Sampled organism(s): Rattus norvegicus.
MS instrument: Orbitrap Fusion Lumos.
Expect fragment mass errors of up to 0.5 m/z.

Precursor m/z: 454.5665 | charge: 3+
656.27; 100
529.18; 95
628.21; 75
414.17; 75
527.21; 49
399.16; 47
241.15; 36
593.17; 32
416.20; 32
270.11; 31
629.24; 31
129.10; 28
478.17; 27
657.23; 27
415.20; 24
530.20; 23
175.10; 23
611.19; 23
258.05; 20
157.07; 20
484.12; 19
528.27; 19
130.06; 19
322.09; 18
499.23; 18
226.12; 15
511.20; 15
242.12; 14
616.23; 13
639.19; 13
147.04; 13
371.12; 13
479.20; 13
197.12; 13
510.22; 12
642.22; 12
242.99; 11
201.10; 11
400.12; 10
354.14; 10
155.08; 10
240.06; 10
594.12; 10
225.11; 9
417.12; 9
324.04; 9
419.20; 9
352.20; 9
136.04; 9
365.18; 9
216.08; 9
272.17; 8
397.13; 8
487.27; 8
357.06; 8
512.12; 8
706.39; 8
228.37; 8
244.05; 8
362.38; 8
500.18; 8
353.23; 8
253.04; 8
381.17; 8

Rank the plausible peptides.
RLEQEIDGVM(+15.99)R
Est. probability: 0.99

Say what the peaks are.
m/z 157.07: y1-H2O
m/z 175.10: y1
m/z 253.04: b2-NH3
m/z 270.11: b2
m/z 322.09: y2
m/z 381.17: b3-H2O
m/z 399.16: b3
m/z 400.12: b3 M+1
m/z 478.17: y4
m/z 499.23: a4
m/z 510.22: b4-NH3
m/z 527.21: b4
m/z 528.27: b4 M+1
m/z 593.17: y5
m/z 594.12: y5 M+1
m/z 656.27: b5
m/z 657.23: b5 M+1